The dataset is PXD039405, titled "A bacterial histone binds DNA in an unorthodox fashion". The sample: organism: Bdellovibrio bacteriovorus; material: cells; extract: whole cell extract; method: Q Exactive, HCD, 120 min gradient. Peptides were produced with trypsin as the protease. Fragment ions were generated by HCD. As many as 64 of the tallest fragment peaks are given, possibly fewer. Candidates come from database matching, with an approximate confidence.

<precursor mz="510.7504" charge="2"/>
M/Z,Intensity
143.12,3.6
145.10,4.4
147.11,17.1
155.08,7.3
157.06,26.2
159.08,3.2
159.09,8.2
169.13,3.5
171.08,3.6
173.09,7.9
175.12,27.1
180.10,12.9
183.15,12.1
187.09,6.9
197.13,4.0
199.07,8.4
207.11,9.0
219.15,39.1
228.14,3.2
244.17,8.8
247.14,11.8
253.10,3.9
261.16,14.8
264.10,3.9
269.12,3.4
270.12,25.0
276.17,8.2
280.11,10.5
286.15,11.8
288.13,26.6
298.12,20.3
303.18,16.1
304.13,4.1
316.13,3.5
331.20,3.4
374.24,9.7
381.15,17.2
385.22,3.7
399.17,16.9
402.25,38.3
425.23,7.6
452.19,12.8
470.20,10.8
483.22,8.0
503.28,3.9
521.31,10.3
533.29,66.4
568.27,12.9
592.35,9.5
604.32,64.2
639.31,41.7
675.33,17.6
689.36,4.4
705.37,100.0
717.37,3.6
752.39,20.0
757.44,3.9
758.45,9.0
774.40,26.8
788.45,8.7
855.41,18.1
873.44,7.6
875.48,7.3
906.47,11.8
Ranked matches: {"EWTAMVQR": 0.99}
Modifications: none
Chemical formula: C44H69N13O13S
Mass error: +0.4 ppm
Backbone bonds with an ion: 6 of 7
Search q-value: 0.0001
Protein: Peptidase M48 domain-containing protein (B9G79_08795, A0A1Z3N889)
Observed mass: 1019.486 Da
Order not shown by the fragments: E1-W2
Interpreted peaks: y1 = 175.12, y2 = 303.18, y3 = 402.25, y4 = 533.29, y5 = 604.32, y6 = 705.37, b2 = 316.13, y2-17 = 286.15, y3-17 = 385.22, y7-18 = 873.44, b2-18 = 298.12, b3-18 = 399.17, b4-18 = 470.20, a2 = 288.13, internal TA-28 = 145.10, internal TA-18 = 155.08, internal TA = 173.09, internal VQ = 228.14, internal TAM = 304.13, W immonium = 159.09
Another precursor seems to contribute: LGPLAYETR (2+, m/z 510.28): y2 = 276.17, y4 = 568.27, y5 = 639.31, y6 = 752.39, y8 = 906.47